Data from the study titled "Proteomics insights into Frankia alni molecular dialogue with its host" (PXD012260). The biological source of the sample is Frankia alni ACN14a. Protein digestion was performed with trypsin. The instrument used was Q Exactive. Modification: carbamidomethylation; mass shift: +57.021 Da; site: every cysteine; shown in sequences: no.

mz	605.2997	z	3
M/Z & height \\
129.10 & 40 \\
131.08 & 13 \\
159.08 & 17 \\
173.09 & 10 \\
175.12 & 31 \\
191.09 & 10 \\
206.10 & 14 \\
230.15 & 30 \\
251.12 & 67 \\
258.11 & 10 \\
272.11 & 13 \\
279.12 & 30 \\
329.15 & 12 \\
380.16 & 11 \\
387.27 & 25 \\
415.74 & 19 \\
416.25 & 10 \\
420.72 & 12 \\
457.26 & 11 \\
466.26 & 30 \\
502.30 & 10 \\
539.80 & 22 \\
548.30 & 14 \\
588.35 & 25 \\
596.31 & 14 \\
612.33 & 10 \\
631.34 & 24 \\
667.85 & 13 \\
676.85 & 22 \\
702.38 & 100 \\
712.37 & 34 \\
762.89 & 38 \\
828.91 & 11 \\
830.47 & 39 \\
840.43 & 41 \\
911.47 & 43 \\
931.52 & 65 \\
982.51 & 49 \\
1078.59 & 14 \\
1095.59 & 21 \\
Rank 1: ASMTAEQLAAHDATLQR
Probability correct: 0.99
PTMs: none
Monoisotopic mass: 1812.8788 Da
Bonds covered: 11 of 16
Protein match: Short-chain dehydrogenase/reductase (FRAAL3241, Q0RKS0)
Position in protein: 193-209
Species: Frankia alni
Measured neutral mass: 1812.877 Da
Order not shown by the fragments: A1-S2, H11-D12, A13-Q16
Fragment annotation:
175.12,y1
588.35,y5
840.43,y7
420.72,y7²⁺
911.47,y8
982.51,y9
1095.59,y10
548.30,y10²⁺
612.33,y11²⁺
676.85,y12²⁺
712.37,y13²⁺
762.89,y14²⁺
159.08,b2
667.85,y12-H2O²⁺
272.11,b3-H2O
131.08,a2
329.15,int. AEQ
Probably mixed in: MFTKAEDVLR, charge 2, m/z 605.32; its peaks: b2 279.12, b3 380.16, y3 387.27, y4 502.30, y5 631.34, y6 702.38, y7 830.47, y8 931.52, y9 1078.59